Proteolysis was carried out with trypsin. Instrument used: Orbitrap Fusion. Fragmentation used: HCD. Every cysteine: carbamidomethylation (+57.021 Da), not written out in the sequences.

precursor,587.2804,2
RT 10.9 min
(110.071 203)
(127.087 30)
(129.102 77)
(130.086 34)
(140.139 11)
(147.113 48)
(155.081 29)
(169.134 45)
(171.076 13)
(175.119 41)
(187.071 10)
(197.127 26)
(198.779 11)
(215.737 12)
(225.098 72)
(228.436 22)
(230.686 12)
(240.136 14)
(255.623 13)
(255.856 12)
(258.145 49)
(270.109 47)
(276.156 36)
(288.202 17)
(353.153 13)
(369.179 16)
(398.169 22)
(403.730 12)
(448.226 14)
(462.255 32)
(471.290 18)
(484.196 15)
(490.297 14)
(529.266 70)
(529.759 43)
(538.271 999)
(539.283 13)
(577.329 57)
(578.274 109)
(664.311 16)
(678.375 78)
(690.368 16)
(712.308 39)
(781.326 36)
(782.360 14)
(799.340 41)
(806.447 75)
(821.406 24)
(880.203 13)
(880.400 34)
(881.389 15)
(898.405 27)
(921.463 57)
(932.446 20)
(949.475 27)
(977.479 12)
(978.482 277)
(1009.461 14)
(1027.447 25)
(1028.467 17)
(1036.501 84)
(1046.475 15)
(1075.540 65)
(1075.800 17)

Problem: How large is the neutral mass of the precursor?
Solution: 1172.546 Da, which is the difference m/z − 1.00728 multiplied by 2.

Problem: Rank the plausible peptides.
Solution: HSQMLDSVEK, probability 99%

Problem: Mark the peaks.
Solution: 110.071 is immonium H, 129.102 is y1-H2O, 130.086 is y1-NH3, 147.113 is y1, 225.098 is b2, 258.145 is y2-H2O, 276.156 is y2, 353.153 is b3, 462.255 is y4, 484.196 is b4, 578.274 is precursor-H2O^2, 690.368 is y6, 712.308 is b6, 781.326 is b7-H2O, 799.340 is b7, 821.406 is y7, 880.400 is b8-H2O, 881.389 is b8-NH3, 898.405 is b8, 932.446 is y8-NH3, 949.475 is y8, 1027.447 is b9, 1036.501 is y9